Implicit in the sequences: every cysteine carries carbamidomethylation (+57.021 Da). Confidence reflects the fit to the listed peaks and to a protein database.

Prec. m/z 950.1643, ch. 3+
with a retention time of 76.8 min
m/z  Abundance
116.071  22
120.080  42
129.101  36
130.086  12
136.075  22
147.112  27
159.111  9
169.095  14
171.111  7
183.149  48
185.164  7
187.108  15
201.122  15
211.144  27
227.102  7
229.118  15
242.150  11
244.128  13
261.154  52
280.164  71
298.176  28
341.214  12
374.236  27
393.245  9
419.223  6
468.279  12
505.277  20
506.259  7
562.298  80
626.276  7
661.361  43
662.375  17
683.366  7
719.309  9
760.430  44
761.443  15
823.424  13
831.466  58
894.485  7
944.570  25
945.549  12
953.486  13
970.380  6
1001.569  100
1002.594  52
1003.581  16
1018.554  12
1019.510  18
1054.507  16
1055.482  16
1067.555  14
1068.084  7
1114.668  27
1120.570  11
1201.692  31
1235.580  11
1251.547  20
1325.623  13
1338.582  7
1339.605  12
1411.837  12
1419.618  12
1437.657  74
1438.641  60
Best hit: VSPAIDHLDATDSDPLSLGLAVVGMLNK
Estimated probability: 99%
Mods: none; Precursor error: +0.8 ppm; Cleavages seen: 18 of 27; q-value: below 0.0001; Organism: Arabidopsis thaliana; Order not fixed by the main ion series: V1-S2, P3-I5, D6-A10, S13-D14, P15-L16
Fragment assignments: y1-H2O+ 129.101, y1-NH3+ 130.086, y1+ 147.112, a2+ 159.111, b2-H2O+ 169.095, int LG 171.111, int PL-CO 183.149, b2+ 187.108, int LS 201.122, int PL 211.144, int ID 229.118, int GLA 242.150, y2-NH3+ 244.128, y2+ 261.154, int PLS-H2O 280.164, int PLS 298.176, int GLAV 341.214, y3+ 374.236, b5+ 468.279, y4+ 505.277, y5+ 562.298, y6+ 661.361, y7+ 760.430, y8+ 831.466, y9+ 944.570, y10+ 1001.569, b10+ 1019.510, y11+ 1114.668, b11+ 1120.570, y12+ 1201.692, b12+ 1235.580, y14+ 1411.837, b14-H2O+ 1419.618, b14+ 1437.657

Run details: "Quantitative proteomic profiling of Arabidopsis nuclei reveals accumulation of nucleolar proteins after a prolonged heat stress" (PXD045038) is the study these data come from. The sample under study is from Arabidopsis thaliana. Recorded for this sample: strain: Col-0; material: seedling nuclei; time: 15-day-old seedlings; medium: MS medium with 1% sucrose; extract: nuclear protein extract. Enzyme: trypsin. Mass spectrometer used: Q Exactive Plus.